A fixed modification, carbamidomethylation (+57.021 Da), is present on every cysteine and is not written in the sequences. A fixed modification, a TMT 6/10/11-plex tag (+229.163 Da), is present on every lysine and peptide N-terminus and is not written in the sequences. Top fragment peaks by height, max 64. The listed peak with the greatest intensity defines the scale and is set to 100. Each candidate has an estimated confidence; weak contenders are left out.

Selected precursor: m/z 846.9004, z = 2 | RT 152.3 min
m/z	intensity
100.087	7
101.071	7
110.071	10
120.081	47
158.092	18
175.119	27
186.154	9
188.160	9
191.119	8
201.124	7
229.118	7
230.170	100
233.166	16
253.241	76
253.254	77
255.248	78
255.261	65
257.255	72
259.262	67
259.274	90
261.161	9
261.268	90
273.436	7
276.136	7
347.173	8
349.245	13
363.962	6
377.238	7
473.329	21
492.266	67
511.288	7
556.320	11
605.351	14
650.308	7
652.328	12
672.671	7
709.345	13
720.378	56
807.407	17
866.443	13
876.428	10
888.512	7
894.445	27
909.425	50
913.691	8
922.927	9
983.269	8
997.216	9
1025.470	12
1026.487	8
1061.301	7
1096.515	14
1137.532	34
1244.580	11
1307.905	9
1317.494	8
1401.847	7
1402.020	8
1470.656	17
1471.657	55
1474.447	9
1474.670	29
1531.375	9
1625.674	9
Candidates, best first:
1) FDIDSSMAFQM(ox)R (prob. 95%)
2) FDIDSSM(ox)AFQMR (prob. 5%)
Calculated mass: 1691.7850 Da; Precursor error: +0.7 ppm; Matched intensity: 35%; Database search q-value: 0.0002; Protein: Vitellogenin (MGAL_10B083961, A0A8B6F3S5); Position in protein: 954-965; Organism: Mytilus galloprovincialis; Neutral mass: 1691.786 Da
Marked peaks for the leading candidate: 101.07 (immonium Q); 120.08 (immonium F); 158.09 (y1-NH3); 175.12 (y1); 230.17 (tag ion); 347.17 (internal-AFQ); 349.25 (a1); 377.24 (b1); 492.27 (b2); 605.35 (b3); 720.38 (b4); 807.41 (b5); 866.44 (a6); 876.43 (b6-H2O); 894.45 (b6); 909.43 (y8-CH4SO); 1025.47 (b7); 1096.52 (b8); 1137.53 (y10-CH4SO)

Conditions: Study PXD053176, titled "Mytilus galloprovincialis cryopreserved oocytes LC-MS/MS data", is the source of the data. This one is from Mytilus galloprovincialis. Recorded for this sample: material: oocytes; multiplexed conditions: seawater control, DMSO 1.5 M, ethylene glycol 1.5 M, each cryoprotectant with flash freezing or monitored slow freezing; fraction: 6. Protein digestion was performed with trypsin. Which instrument? LTQ Orbitrap Elite.